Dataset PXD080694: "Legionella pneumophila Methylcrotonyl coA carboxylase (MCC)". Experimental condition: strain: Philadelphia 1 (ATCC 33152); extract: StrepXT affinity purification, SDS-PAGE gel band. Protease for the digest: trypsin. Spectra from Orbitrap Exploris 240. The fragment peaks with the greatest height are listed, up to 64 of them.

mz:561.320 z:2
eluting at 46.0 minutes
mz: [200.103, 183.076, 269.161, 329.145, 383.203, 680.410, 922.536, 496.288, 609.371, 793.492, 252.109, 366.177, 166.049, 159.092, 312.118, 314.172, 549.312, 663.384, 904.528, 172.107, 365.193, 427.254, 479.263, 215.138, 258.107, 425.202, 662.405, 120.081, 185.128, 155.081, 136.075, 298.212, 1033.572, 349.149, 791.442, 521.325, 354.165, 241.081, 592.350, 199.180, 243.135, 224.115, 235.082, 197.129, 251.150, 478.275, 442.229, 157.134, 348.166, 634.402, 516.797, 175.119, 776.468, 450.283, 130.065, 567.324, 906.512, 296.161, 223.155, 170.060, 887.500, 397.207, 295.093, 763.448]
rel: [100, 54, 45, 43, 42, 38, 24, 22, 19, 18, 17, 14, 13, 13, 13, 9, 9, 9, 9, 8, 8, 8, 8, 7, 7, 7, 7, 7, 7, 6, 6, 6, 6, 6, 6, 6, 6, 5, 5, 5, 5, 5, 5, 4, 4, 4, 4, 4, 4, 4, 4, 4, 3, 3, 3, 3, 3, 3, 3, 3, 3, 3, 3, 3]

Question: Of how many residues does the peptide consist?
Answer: It contains 10 residues.

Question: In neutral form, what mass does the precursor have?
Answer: The value is 1120.625 Da, the product of (m/z − 1.00728) and 2.

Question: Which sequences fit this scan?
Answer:
  AQEIALINHL (prob. 99%)

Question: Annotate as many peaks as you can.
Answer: y2 (269.161), y3 (383.203), y4 (496.288), y5 (609.371), y6 (680.410), y7 (793.492), y8 (922.536), b2 (200.103), b3 (329.145), b4 (442.229), y2-H2O (251.150), y3-H2O (365.193), y3-NH3 (366.177), y4-H2O (478.275), y4-NH3 (479.263), y5-NH3 (592.350), y6-NH3 (663.384), y7-NH3 (776.468), y8-H2O (904.528), y9-NH3 (1033.572), y9-H2O^2+ (516.797), b2-NH3 (183.076), b3-NH3 (312.118), b4-NH3 (425.202), a2 (172.107), internal IA-CO (157.134), internal IA (185.128), internal EI-CO (215.138), internal NH-CO (224.115), internal EI (243.135), internal NH (252.109), internal QE (258.107), internal EIA-H2O (296.161), internal IAL (298.212), internal EIA (314.172), internal EIAL (427.254)